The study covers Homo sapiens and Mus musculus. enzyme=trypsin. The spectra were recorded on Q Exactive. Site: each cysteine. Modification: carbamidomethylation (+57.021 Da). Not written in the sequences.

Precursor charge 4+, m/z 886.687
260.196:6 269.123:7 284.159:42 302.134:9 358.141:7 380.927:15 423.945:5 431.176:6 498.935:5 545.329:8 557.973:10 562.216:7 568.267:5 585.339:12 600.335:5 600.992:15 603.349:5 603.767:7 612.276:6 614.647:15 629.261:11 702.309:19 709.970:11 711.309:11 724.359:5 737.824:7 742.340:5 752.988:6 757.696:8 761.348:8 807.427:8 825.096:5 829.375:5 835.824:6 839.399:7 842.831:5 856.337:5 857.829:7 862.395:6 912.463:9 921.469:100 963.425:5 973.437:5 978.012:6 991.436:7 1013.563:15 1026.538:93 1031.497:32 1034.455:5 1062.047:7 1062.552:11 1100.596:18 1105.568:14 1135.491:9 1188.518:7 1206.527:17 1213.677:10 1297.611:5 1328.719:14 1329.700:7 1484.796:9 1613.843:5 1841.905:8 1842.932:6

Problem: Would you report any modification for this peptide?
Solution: No modification to report.

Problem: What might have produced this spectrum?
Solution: TAEEMKATESGAQSAPLPMEGVDISPKQDEGVLK
Est. probability: 99%

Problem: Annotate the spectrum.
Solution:
- y2, 260.196
- y5, 545.329
- y9, 1013.563
- y10, 1100.596
- y11, 1213.677
- y14, 1484.796
- y15, 1613.843
- y15++, 807.427
- y17++, 921.469
- y17+++, 614.647
- y18++, 978.012
- y19++, 1026.538
- y20++, 1062.047
- y21++, 1105.568
- b3, 302.134
- b4, 431.176
- b5, 562.216
- b7, 761.348
- b8, 862.395
- b9, 991.436
- b11, 1135.491
- b12, 1206.527
- b12++, 603.767
- b14++, 711.309
- y17-H2O++, 912.463
- b9-H2O, 973.437
- b12-H2O, 1188.518
- b14-H2O++, 702.309
- b15-H2O++, 737.824
- int PME, 358.141
- int PMEGVD, 629.261
- y20++ isotope, 1062.552

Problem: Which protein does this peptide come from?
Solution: Peptidyl-prolyl cis-trans isomerase FKBP4 (FKBP4, Q02790, Homo sapiens), residues 2 to 35.

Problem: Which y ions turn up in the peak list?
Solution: y2, y5, y9, y10, y11, y14, y15, y17, y18, y19, y20 and y21.

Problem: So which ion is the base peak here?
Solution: m/z: 921.469 | Ion: y17++ | Description: the last 17 residues (PMEGVDISPKQDEGVLK), charge 2+

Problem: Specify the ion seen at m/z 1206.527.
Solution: The peak at m/z 1206.527 is assigned to b12, which represents the first 12 residues (TAEEMKATESGA), charge 1+.